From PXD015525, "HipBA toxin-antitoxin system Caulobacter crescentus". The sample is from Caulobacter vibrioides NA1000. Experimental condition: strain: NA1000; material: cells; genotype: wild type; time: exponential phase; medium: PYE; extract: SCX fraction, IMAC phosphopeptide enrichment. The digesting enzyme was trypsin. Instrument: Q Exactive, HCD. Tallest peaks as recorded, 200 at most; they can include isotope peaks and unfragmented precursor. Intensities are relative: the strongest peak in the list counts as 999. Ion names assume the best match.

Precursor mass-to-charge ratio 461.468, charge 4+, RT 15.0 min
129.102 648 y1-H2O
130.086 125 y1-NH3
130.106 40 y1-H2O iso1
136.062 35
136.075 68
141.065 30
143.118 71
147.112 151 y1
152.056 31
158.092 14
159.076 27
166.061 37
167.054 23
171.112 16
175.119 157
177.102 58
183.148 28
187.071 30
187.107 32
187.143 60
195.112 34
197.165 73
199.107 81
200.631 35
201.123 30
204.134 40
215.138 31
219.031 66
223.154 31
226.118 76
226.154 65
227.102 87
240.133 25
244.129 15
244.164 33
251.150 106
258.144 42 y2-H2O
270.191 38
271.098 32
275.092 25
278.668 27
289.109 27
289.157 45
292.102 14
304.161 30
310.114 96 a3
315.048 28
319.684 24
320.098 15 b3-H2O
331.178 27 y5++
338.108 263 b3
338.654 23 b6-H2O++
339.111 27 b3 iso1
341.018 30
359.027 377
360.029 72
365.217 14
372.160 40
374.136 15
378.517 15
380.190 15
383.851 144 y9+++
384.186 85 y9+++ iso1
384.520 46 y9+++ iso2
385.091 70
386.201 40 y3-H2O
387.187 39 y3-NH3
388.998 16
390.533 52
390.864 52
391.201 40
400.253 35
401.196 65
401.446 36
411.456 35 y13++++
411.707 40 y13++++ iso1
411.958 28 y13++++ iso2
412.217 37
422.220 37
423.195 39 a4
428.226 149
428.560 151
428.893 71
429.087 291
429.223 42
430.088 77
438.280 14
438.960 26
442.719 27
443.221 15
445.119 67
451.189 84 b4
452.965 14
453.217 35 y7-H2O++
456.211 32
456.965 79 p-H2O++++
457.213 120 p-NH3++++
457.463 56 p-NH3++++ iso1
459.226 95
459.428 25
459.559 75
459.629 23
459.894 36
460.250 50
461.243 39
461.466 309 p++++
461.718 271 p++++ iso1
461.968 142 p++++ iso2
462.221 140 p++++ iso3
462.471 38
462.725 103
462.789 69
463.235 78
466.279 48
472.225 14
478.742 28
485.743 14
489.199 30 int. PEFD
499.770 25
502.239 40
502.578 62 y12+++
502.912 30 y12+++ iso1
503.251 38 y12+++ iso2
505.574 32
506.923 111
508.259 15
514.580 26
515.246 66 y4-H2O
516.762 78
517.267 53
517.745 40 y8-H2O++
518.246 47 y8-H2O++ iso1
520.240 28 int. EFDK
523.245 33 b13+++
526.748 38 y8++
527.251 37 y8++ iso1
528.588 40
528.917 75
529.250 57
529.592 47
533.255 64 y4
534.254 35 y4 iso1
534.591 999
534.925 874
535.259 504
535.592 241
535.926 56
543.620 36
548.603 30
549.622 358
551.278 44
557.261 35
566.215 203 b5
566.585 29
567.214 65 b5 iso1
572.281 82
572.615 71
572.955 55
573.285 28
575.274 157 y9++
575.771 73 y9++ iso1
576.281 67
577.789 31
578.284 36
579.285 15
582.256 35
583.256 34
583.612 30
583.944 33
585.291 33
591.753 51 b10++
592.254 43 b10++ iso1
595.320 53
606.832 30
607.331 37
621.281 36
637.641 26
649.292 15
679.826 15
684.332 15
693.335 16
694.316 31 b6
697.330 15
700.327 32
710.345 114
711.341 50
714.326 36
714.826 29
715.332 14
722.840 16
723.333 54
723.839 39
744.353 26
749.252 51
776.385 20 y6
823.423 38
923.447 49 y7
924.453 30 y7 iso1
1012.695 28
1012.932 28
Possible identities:
1. (fo)-GDHLDKPEFDKEQEK	very likely, 85%
2. anything else	long shot, 15%
Chemical formula: C79H119N21O30 | Calculated mass: 1841.8432 Da | Intensity explained: 31% | Bond coverage: 12 of 14 | Order not shown by the fragments: G1-D2, E12-Q13